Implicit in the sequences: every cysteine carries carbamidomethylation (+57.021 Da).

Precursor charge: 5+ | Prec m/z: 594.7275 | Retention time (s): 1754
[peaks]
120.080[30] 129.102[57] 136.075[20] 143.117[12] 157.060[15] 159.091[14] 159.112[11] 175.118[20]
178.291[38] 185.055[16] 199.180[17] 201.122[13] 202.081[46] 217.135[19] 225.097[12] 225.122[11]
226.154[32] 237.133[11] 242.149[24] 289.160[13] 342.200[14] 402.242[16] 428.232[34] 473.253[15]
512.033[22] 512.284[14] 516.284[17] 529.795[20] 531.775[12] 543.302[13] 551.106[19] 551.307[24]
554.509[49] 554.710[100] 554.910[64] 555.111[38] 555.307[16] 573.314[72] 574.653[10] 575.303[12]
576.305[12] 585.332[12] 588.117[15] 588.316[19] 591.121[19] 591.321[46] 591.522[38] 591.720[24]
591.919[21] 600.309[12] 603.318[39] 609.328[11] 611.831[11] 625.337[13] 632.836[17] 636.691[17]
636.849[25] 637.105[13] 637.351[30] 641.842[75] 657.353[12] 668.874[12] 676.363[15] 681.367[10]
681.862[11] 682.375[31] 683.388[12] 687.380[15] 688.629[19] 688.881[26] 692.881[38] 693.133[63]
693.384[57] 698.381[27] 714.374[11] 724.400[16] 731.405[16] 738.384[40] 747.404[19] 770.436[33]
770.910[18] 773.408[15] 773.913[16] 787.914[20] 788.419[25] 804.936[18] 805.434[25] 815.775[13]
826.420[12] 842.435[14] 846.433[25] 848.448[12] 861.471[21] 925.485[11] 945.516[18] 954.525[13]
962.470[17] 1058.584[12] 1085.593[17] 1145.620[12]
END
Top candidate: SNPKVWNVHSVLNVLHSLVDKSNINR
Certainty: very high
Molecular formula: C131H213N41O38; Calculated mass: 2968.5995 Da; Precursor mass error: +0.5 ppm; Matched intensity: 54%; Protein match: Eukaryotic translation initiation factor 3 subunit L (Eif3l, Q8QZY1); Protein positions: 217-242; Protein's organism: Mus musculus; Observed mass: 2968.601 Da; Order not shown by the fragments: S1-N2, P3-K4, V5-N7, S10-V11
Fragment matches:
m/z 159.091: immonium W
m/z 175.118: y1
m/z 185.055: b2-NH3
m/z 202.081: b2
m/z 289.160: y2
m/z 402.242: y3
m/z 428.232: y11 3+
m/z 473.253: y8 2+
m/z 516.284: y4
m/z 529.795: y9 2+
m/z 531.775: b9 2+
m/z 554.509: y24 5+
m/z 554.710: y24 5+ M+1
m/z 554.910: y24 5+ M+2
m/z 555.111: y24 5+ M+3
m/z 573.314: y10 2+
m/z 574.653: y15 3+
m/z 591.121: parent-H2O 5+
m/z 591.321: parent-NH3 5+
m/z 591.522: parent-NH3 5+ M+1
m/z 591.720: parent-NH3 5+ M+2
m/z 591.919: parent-NH3 5+ M+3
m/z 603.318: y5
m/z 625.337: internal PKVWN
m/z 632.836: y11-H2O 2+
m/z 636.691: y17 3+
m/z 641.842: y11 2+
m/z 681.367: b12 2+
m/z 681.862: b12 2+ M+1
m/z 682.375: y18 3+
m/z 698.381: y12 2+
m/z 714.374: y6-NH3
m/z 731.405: y6
m/z 738.384: b13 2+
m/z 787.914: b14 2+
m/z 788.419: b14 2+ M+1
m/z 804.936: y14 2+
m/z 805.434: y14 2+ M+1
m/z 826.420: b7
m/z 846.433: y7
m/z 848.448: y22 3+
m/z 861.471: y15 2+
m/z 925.485: b8
m/z 945.516: y8
m/z 954.525: y17 2+
m/z 1058.584: y9
m/z 1145.620: y10

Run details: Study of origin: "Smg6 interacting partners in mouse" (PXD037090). Derived from Mus musculus. Conditions of this sample: material: chromatoid body from testis; genotype: Smg6 germ-cell conditional knockout (Ngn3-Cre); extract: DDX4 immunoprecipitation (chromatoid body isolation). Proteins were digested with trypsin. Data were collected with HCD fragmentation on LTQ Orbitrap Elite.